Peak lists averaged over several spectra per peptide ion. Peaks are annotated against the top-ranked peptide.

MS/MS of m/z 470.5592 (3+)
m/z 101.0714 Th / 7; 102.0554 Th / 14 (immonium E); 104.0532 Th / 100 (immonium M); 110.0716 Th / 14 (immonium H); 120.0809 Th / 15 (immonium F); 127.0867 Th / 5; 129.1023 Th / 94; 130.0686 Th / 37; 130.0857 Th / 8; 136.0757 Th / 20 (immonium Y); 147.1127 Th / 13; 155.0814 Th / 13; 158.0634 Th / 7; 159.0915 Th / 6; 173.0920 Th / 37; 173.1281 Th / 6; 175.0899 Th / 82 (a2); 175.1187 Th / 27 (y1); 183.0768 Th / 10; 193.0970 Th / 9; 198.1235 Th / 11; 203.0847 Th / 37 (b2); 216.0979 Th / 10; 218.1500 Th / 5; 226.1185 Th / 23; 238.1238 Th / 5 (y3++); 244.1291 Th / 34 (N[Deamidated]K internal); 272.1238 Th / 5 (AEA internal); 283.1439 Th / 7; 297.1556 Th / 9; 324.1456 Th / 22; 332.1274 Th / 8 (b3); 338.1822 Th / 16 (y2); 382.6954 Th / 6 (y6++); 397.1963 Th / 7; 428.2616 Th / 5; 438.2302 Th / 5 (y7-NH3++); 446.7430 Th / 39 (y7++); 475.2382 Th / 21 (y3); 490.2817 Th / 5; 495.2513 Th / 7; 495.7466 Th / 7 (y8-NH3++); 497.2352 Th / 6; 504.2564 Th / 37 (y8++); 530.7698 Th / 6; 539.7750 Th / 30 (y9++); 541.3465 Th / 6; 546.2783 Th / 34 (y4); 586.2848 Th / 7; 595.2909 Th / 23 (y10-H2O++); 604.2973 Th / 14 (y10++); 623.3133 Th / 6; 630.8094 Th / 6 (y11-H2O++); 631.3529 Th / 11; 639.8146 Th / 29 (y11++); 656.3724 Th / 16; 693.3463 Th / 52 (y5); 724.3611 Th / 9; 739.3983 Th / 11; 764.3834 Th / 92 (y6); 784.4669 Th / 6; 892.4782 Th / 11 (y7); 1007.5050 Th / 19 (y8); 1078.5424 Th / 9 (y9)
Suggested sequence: MAEAN[Deamidated]KAFAHYR (99%)
Mods: deamidation on N5 | Molecular formula: C62H92N18O18S | Protein: Small ribosomal subunit protein uS7 (rpsG, P02359) | Residues: 144-155 | Residues the ladder does not order: none

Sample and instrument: The material is from Escherichia coli. Peptides were fragmented with HCD.